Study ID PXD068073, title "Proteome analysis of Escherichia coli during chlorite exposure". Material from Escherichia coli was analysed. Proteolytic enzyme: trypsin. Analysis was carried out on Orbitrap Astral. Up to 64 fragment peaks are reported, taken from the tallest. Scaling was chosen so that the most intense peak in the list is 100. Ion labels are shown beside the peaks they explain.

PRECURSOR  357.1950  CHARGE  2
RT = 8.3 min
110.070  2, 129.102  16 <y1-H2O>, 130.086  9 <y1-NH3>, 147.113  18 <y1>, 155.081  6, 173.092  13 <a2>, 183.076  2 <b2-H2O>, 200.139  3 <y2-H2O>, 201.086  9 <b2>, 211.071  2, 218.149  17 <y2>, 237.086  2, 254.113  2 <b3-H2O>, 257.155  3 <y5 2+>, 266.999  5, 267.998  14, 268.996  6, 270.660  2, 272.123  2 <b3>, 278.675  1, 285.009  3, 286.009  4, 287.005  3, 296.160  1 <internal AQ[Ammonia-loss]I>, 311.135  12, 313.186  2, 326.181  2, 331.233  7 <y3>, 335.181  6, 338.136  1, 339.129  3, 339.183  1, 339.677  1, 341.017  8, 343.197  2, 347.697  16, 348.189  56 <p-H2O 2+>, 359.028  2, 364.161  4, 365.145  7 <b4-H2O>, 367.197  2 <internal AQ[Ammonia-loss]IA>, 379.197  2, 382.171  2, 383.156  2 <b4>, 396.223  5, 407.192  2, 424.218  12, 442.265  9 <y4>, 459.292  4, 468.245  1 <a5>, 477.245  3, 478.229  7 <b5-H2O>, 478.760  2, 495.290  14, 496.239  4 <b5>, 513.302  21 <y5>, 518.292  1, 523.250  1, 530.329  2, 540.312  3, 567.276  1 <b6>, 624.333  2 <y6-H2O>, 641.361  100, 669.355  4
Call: AEAQ[Ammonia-loss]IAK
Match confidence: likely
Measured neutral mass: 712.375 Da